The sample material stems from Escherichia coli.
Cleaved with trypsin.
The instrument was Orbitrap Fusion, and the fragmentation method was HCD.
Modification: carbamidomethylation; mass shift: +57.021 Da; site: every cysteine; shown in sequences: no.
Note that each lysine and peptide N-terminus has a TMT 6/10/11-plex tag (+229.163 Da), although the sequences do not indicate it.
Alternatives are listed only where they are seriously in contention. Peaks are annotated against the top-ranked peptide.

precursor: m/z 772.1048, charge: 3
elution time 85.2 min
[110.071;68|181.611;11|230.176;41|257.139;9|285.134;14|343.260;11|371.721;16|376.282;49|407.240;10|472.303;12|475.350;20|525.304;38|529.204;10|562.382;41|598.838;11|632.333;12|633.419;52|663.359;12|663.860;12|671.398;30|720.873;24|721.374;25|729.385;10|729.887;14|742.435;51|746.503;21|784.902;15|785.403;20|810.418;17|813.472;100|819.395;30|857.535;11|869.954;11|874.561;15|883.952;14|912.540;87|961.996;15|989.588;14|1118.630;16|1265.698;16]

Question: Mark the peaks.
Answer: 376.282 [y1]; 475.350 [y2]; 562.382 [y3]; 633.419 [y4]; 746.503 [y5]; 874.561 [y6]; 989.588 [y7]; 1118.630 [y8]; 1265.698 [y9]; 343.260 [b1]; 472.303 [b2]; 671.398 [b5]; 742.435 [b6]; 813.472 [b7]; 912.540 [b8]; 525.304 [b9++]; 598.838 [b10++]; 663.359 [b11++]; 720.873 [b12++]; 784.902 [b13++]; 857.535 [y6-NH3]; 257.139 [int. HF-CO]; 285.134 [int. HF]; 529.204 [int. HFED]; 110.071 [Imm-H]; 663.860 [b11++ isotope]; 721.374 [b12++ isotope]; 785.403 [b13++ isotope]

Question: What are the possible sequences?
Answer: IEAGAAAVHFEDQLASVK
How sure: confident, 99%
Other possibilities: n/a

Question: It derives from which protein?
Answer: Isocitrate lyase (aceA, P0A9G6), residues 176 to 193.

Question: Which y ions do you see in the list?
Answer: y1, y2, y3, y4, y5, y6, y7, y8 and y9.